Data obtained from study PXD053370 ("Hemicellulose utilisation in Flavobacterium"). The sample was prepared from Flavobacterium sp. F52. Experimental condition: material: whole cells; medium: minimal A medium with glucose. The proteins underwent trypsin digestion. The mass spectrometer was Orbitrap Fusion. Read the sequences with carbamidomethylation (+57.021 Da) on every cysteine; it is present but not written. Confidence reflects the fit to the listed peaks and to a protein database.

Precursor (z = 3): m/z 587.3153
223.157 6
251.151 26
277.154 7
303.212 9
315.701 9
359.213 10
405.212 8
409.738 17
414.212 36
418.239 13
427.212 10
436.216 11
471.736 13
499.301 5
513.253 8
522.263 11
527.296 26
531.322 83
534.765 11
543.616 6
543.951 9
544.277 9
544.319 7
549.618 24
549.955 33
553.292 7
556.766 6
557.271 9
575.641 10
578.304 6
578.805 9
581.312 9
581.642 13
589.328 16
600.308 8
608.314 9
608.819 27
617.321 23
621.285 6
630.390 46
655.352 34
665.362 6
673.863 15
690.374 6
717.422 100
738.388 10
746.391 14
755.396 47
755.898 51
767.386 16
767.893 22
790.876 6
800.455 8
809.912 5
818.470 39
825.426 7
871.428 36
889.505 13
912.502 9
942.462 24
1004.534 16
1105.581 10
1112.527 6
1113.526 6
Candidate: LHYIQTDATSVLDRK (0.99)
Modified residues: none; Formula: C77H126N22O25; Explained intensity: 81%; Bond coverage: 13 of 14; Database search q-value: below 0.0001; Protein: N-acetylmuramoyl-L-alanine amidase (amiD, A0A444W472); Residues whose order the peaks leave open: R14-K15
Assigned peaks: 223.16 = a2; 251.15 = b2; 277.15 = internal YI; 303.21 = y2; 315.70 = y5++; 359.21 = y6++; 405.21 = internal YIQ; 409.74 = y7++; 414.21 = b3; 418.24 = y3; 427.21 = b7-H2O++; 436.22 = b7++; 471.74 = b8++; 499.30 = a4; 513.25 = b9-H2O++; 522.26 = b9++; 527.30 = b4; 531.32 = y4; 549.62 = y14+++; 549.96 = y14+++ iso1; 553.29 = y10++; 556.77 = b10-H2O++; 581.31 = p-H2O+++; 581.64 = p-NH3+++; 608.31 = y11-H2O++; 617.32 = y11++; 630.39 = y5; 655.35 = b5; 673.86 = y12++; 717.42 = y6; 738.39 = b6-H2O; 746.39 = y13-H2O++; 755.40 = y13++; 755.90 = y13++ iso1; 800.46 = y7-H2O; 818.47 = y7; 871.43 = b7; 889.51 = y8; 942.46 = b8; 1004.53 = y9; 1105.58 = y10; 1112.53 = b10-H2O; 1113.53 = b10-NH3